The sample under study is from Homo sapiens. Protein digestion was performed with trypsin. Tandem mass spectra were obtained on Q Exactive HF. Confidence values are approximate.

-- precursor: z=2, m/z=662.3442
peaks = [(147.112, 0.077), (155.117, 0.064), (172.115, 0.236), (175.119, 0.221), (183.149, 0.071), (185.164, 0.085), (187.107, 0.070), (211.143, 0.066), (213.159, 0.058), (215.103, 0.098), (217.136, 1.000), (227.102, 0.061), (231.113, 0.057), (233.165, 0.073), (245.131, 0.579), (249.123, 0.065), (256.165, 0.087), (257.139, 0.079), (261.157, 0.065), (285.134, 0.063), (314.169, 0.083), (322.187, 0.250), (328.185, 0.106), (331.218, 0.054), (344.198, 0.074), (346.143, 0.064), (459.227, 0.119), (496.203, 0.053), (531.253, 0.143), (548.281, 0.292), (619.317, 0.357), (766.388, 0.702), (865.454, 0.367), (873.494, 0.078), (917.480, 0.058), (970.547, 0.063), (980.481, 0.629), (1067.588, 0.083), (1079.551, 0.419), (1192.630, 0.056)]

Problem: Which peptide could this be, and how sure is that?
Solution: MLVDVFAPEFR (0.99)

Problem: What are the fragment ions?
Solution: 175.119 -> y1 | 185.164 -> internal LV-CO | 187.107 -> internal VD-CO | 213.159 -> internal LV | 215.103 -> internal VD | 217.136 -> a2 | 227.102 -> internal PE | 245.131 -> b2 | 314.169 -> internal VDV | 322.187 -> y2 | 328.185 -> internal LVD | 344.198 -> b3 | 459.227 -> b4 | 531.253 -> y4-NH3 | 548.281 -> y4 | 619.317 -> y5 | 766.388 -> y6 | 865.454 -> y7 | 980.481 -> y8 | 1079.551 -> y9 | 1192.630 -> y10

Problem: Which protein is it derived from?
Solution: WASH complex subunit 4 (WASHC4, Q2M389), residues 993 to 1003.

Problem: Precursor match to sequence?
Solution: The expected m/z is 662.3419, making the error +3.4 ppm.